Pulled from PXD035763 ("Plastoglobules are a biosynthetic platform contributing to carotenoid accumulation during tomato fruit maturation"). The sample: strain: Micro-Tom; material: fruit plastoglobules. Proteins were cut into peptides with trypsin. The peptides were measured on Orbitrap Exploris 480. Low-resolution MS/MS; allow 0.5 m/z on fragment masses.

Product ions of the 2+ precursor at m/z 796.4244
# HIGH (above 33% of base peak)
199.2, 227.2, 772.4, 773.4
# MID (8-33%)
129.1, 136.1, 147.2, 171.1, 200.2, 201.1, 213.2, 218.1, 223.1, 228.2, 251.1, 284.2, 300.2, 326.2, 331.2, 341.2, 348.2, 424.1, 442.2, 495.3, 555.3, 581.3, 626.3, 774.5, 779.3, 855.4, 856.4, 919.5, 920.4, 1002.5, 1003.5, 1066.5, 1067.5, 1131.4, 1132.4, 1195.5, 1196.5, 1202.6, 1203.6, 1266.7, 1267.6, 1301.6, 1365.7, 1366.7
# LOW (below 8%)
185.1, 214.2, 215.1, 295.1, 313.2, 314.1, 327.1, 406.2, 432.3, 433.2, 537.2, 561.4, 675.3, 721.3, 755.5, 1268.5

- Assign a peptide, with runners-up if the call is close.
  LLVAEFM(+15.99)PNETLAK
Estimated confidence: 99%
Competing matches: n/a

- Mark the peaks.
  147.2 y1 | 218.1 y2 | 331.2 y3 | 432.3 y4 | 561.4 y5 | 675.3 y6 | 772.4 y7 | 919.5 y8 | 1066.5 y9 | 1195.5 y10 | 1266.7 y11 | 1365.7 y12 | 227.2 b2 | 326.2 b3 | 129.1 y1-H2O | 313.2 y3-H2O | 755.5 y7-NH3 | 199.2 a2 | 773.4 y7 iso1 | 920.4 y8 iso1 | 1067.5 y9 iso1 | 1196.5 y10 iso1 | 1267.6 y11 iso1 | 1366.7 y12 iso1

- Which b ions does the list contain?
  b2 and b3.

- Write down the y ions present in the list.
  y1, y2, y3, y4, y5, y6, y7, y8, y9, y10, y11 and y12.